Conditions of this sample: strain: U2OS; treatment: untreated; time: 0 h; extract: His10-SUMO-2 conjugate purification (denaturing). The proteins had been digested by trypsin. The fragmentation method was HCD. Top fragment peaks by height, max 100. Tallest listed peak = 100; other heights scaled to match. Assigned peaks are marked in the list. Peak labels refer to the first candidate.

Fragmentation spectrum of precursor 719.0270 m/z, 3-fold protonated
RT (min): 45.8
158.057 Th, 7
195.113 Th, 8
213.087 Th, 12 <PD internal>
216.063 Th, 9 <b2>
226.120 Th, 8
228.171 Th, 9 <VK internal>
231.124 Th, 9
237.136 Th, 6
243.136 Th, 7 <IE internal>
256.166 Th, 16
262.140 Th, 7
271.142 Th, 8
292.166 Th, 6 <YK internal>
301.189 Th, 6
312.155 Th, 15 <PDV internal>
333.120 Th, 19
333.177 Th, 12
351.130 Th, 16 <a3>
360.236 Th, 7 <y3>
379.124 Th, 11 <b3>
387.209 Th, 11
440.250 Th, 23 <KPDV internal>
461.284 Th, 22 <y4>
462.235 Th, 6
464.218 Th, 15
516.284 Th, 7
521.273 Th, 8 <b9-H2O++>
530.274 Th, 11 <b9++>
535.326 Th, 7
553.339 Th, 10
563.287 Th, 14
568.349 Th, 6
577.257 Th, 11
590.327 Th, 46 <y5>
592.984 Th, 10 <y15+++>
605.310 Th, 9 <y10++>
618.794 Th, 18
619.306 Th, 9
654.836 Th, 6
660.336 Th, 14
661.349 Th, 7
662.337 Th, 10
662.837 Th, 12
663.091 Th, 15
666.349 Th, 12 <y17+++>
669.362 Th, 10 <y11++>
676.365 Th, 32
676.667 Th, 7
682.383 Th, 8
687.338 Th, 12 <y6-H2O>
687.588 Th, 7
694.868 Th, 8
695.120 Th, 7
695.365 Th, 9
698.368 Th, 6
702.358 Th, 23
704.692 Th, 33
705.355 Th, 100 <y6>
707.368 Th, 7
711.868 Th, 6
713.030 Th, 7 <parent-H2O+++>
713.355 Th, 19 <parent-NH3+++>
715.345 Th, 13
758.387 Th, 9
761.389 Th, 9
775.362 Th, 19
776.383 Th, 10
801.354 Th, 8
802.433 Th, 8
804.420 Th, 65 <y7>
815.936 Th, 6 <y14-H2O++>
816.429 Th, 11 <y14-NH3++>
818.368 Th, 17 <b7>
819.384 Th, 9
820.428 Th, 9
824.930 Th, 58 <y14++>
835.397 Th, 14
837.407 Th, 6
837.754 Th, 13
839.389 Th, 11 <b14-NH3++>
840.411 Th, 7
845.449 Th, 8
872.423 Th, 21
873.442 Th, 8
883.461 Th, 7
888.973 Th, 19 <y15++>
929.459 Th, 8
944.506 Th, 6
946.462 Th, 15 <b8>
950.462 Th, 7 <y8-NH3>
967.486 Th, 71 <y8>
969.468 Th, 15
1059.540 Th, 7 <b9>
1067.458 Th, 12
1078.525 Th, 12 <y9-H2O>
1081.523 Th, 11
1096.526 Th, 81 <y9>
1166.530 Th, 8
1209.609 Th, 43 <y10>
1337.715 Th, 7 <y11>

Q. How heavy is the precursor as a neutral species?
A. The m/z less the proton mass (1.00728), all multiplied by 3, is 2154.059 Da.

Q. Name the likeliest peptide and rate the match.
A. (carb)-DGYKPDVKIEYVDETGRK (confidence 0.99)